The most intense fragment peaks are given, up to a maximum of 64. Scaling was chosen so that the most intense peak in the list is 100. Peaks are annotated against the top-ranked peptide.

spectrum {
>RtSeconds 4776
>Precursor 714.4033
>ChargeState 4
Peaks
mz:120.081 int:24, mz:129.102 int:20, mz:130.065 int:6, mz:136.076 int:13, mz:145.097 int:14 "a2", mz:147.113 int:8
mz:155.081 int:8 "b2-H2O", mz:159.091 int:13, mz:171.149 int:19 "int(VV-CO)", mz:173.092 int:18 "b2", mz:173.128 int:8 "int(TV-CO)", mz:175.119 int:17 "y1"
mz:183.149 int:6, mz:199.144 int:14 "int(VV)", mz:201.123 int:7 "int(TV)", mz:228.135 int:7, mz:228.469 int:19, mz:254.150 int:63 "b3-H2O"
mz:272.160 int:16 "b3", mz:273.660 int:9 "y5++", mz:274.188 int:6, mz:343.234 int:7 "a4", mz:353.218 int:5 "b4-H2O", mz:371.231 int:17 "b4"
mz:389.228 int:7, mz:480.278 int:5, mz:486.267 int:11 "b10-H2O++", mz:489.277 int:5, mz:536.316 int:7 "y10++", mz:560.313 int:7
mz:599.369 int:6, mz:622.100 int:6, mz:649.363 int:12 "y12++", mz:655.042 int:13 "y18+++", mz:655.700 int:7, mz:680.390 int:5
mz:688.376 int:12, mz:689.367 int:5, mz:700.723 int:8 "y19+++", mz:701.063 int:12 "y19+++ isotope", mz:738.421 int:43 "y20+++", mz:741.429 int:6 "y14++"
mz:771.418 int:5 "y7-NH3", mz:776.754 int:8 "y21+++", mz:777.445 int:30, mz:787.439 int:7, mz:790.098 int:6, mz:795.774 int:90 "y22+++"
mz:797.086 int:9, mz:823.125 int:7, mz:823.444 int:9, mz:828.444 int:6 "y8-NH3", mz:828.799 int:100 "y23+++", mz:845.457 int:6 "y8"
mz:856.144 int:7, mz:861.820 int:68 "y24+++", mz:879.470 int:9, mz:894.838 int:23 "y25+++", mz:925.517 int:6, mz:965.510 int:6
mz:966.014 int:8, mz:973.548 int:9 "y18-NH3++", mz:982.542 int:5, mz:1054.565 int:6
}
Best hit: ATVVVGDLHPLRDALPELLGLEAGSRR
Certainty: almost certain, 99%
Other possibilities: nothing close
Modifications: none | Error: +0.6 ppm | Explained intensity: 68% | Bond coverage: 14 of 26 | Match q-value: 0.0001 | Protein: Ribosome biogenesis protein SLX9 homolog (SLX9, Q9NSI2) | Protein positions: 137-163 | Precursor neutral mass: 2853.584 Da | Stretches of unproven order: A1-T2, P10-D13, A14-L15, P16-E17, G20-E22, A23-R26

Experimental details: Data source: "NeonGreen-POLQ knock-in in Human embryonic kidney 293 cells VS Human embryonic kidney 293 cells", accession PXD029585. organism=Homo sapiens. Recorded for this sample: strain: HEK-293T; material: nuclear extract; extract: mNeonGreen-Trap immunoprecipitation. Proteins were proteolysed with trypsin. Instrument: Orbitrap Exploris 480 (fragmentation by HCD).